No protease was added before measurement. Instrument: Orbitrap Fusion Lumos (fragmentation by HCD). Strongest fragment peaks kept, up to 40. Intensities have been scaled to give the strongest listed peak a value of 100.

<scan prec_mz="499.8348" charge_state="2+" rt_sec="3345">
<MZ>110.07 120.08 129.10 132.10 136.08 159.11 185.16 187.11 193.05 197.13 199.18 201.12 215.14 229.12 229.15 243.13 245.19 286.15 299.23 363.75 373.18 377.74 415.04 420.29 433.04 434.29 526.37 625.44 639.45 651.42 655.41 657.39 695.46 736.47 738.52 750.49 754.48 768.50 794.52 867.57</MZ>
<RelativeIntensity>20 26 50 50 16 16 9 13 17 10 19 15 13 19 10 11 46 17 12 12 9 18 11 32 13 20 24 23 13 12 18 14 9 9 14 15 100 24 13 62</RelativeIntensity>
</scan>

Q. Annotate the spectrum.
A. 132.10: y1, 245.19: y2, 526.37: b5, 625.44: b6, 754.48: b7, 377.74: b7^2+, 867.57: b8, 434.29: b8^2+, 736.47: b7-H2O, 201.12: int. VE-CO, 215.14: int. EL-CO, 229.12: int. VE, 243.13: int. EL

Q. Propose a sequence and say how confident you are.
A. KAKVVVELI
Confidence in the match: fairly confident
Close rivals: none

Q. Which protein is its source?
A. TERF1-interacting nuclear factor 2 (TINF2, Q9BSI4), residues 62 to 70.

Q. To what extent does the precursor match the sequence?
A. The error is +1.5 ppm relative to the theoretical m/z of 499.8341.

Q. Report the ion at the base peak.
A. m/z 754.48: b7, the first 7 residues (KAKVVVE), charge 1+.

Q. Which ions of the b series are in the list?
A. b5, b6, b7 and b8.